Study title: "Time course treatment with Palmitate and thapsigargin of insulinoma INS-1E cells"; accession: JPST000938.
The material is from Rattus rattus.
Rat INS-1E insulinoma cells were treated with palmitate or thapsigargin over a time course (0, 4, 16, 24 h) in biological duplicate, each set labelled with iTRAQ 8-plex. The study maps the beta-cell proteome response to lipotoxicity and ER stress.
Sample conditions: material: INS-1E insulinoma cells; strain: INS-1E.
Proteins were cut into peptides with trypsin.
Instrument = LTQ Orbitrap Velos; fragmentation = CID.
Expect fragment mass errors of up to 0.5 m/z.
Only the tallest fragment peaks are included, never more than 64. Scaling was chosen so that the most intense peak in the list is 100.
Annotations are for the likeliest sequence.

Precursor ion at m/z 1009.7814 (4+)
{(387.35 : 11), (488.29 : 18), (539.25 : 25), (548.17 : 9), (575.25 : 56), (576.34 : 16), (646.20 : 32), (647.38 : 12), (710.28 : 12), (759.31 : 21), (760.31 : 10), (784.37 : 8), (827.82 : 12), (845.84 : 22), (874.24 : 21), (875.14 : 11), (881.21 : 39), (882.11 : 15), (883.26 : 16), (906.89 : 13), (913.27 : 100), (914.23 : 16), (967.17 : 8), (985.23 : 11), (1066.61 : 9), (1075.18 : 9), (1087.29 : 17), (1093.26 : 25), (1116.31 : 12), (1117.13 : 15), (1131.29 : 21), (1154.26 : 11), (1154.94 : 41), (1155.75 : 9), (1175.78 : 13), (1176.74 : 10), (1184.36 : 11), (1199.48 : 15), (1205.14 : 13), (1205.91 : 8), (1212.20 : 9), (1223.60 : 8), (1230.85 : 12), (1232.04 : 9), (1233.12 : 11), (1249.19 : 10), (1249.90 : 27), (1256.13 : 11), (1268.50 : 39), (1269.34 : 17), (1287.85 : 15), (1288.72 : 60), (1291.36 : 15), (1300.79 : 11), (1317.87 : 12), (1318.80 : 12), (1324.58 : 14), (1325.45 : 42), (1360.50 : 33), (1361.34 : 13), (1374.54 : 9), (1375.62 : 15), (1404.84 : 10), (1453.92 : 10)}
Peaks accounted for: 387.35 (y3+), 488.29 (y4+), 575.25 (y5+), 646.20 (y6+), 759.31 (y7+), 874.24 (y8+), 1116.31 (y10+), 548.17 (b3+), 881.21 (b6+), 1093.26 (b8+), 827.82 (b10++), 913.27 (b12++), 1175.78 (b16++), 1268.50 (b18++), 1324.58 (b19++), 1360.50 (b20++), 1223.60 (b17-H2O++), 576.34 (y5+ isotope), 647.38 (y6+ isotope), 760.31 (y7+ isotope), 875.14 (y8+ isotope), 882.11 (b6+ isotope)
Top hit: [iTRAQ8plex]-GADM[Oxidation]SVPDEK[iTRAQ8plex]GNPPLW[Dioxidation]LALASNLEDIASTLVR, moderate, 80% / something unlisted, very weak, 20%
Neutral mass: 4035.096 Da